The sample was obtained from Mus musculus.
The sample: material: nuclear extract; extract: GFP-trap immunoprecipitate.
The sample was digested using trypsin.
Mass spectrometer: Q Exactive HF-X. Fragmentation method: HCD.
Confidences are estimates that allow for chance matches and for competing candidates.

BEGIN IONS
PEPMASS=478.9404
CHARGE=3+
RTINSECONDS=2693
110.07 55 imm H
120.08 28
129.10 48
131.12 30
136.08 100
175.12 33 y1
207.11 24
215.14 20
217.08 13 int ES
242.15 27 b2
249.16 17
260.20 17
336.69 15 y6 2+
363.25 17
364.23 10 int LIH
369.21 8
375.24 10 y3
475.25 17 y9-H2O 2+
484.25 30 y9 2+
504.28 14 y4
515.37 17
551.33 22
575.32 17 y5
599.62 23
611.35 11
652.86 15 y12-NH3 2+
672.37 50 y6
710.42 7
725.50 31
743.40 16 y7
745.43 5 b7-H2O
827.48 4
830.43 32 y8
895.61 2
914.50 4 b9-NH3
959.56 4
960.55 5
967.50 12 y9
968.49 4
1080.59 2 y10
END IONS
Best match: LQLIHSAPAESLR
Estimated probability: 99%
PTMs: none
Precursor error: +0.2 ppm
Matched intensity: 46%
From protein: Fanconi-associated nuclease 1 (Fan1, Q69ZT1)
Species: Mus musculus
Neutral mass: 1433.799 Da
Further peaks fit a co-eluting peptide: KNPSIAVPIVLKR, charge 3, m/z 478.98; its peaks: y4 = 515.37, b6 = 611.35, b7 = 710.42, y6 = 725.50, y8 = 895.61